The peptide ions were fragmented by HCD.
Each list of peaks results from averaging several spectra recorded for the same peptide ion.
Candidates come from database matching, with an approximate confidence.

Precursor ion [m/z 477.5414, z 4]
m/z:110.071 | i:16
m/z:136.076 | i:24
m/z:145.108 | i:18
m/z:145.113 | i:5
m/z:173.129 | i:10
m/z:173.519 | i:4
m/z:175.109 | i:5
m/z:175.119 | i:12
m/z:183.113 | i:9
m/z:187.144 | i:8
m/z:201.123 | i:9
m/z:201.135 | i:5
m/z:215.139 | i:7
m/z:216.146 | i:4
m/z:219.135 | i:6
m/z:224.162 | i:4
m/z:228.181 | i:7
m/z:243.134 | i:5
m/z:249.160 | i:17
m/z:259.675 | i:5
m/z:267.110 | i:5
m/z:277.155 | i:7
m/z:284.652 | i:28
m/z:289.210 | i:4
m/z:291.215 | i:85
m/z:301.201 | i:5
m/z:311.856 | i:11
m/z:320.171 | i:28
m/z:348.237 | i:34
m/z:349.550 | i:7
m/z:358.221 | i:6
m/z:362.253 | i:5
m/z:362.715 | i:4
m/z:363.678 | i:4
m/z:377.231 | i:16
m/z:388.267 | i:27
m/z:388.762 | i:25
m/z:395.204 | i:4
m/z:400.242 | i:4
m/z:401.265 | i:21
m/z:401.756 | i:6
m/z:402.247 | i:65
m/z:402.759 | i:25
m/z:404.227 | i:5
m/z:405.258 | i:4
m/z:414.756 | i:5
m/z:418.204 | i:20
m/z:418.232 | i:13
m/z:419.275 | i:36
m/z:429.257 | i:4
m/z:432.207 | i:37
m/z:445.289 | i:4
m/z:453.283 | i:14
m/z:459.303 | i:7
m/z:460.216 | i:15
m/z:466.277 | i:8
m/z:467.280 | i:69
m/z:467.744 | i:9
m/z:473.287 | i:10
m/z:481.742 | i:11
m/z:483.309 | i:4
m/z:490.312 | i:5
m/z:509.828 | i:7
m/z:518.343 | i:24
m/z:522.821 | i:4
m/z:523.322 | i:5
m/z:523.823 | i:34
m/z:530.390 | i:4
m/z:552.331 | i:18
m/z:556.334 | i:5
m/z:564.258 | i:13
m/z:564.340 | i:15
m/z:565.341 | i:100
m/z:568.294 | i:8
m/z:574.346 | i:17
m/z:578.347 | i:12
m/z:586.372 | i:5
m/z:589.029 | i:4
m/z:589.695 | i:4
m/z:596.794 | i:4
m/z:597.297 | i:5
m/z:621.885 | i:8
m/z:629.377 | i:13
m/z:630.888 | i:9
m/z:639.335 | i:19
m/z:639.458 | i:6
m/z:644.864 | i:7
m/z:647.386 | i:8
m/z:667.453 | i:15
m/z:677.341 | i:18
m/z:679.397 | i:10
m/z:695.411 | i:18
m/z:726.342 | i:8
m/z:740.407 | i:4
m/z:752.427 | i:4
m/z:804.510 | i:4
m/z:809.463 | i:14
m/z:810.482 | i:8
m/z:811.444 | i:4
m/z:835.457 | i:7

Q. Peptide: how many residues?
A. Number of residues: 12.

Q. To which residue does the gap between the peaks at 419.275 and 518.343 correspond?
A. The gap is 99.068, which matches valine (V), residue mass 99.068.

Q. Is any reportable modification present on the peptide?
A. The answer is yes: an iTRAQ 4-plex tag on the N-terminus, an iTRAQ 4-plex tag on K1 and an iTRAQ 4-plex tag on K12.

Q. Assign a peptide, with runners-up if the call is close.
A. [+144.1021]-K[+144.1021]LHHELTLEVQK[+144.1021]
Reliability: confident, 99%

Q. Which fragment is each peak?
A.
- 291.215: y1
- 419.275: y2
- 518.343: y3
- 259.675: y3^2
- 647.386: y4
- 552.331: y8^2
- 530.390: b2
- 667.453: b3
- 804.510: b4
- 402.759: b4^2
- 467.280: b5^2
- 311.856: b5^3
- 523.823: b6^2
- 349.550: b6^3
- 574.346: b7^2
- 630.888: b8^2
- 695.411: b9^2
- 401.265: y2-H2O
- 402.247: y2-NH3
- 629.377: y4-H2O
- 565.341: b7-H2O^2
- 621.885: b8-H2O^2
- 639.458: a3
- 473.287: precursor-NH3^4
- 187.144: internal LT-CO
- 215.139: internal LT
- 243.134: internal EL
- 267.110: internal HE
- 110.071: immonium H
- 145.108: whole tag

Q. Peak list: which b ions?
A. b2, b3, b4, b5, b6, b7, b8 and b9.

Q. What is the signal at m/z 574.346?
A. m/z 574.346 is assigned as b7^2, that is, the first 7 residues (KLHHELT), charge 2+.